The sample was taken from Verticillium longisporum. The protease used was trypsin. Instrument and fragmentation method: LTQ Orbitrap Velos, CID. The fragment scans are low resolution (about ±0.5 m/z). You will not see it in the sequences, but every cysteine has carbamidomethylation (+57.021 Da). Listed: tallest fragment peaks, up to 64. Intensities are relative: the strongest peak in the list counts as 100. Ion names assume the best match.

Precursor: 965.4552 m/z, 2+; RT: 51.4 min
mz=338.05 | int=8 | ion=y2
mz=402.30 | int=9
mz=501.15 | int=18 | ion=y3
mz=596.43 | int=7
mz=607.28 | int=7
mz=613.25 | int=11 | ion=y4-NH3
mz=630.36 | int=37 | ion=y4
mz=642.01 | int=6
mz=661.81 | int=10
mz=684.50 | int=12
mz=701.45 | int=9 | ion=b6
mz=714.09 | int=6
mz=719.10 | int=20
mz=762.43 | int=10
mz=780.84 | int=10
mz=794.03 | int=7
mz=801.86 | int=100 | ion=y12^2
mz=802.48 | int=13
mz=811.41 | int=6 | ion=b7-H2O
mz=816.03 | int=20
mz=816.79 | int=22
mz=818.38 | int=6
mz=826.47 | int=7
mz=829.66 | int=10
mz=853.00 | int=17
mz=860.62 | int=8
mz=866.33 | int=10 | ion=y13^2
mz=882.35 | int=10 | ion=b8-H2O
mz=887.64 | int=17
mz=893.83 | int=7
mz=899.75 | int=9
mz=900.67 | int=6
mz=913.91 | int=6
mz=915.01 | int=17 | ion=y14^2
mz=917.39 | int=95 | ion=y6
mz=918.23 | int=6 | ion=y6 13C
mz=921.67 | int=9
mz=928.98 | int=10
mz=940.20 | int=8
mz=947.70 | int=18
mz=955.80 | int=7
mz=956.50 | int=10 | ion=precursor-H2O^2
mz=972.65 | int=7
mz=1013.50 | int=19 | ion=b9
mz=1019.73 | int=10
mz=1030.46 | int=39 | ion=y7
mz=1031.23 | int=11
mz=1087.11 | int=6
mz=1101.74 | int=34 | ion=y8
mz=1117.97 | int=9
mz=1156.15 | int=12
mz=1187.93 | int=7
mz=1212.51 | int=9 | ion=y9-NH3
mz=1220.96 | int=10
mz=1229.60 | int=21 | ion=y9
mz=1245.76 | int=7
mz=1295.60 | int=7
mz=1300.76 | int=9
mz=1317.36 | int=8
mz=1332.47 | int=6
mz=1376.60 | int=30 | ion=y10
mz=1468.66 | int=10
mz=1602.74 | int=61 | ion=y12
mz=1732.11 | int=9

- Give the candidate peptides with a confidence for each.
  TPEPEFQAITWEYYR
Chance of being right: 99%

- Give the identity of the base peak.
  m/z 801.86 is labelled y12^2, which refers to the last 12 residues (PEFQAITWEYYR), charge 2+.

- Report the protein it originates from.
  FMN hydroxy acid dehydrogenase domain-containing protein (BN1723_009014, A0A0G4KKQ1), residues 266 to 280; number of other genes with the same peptide: 4.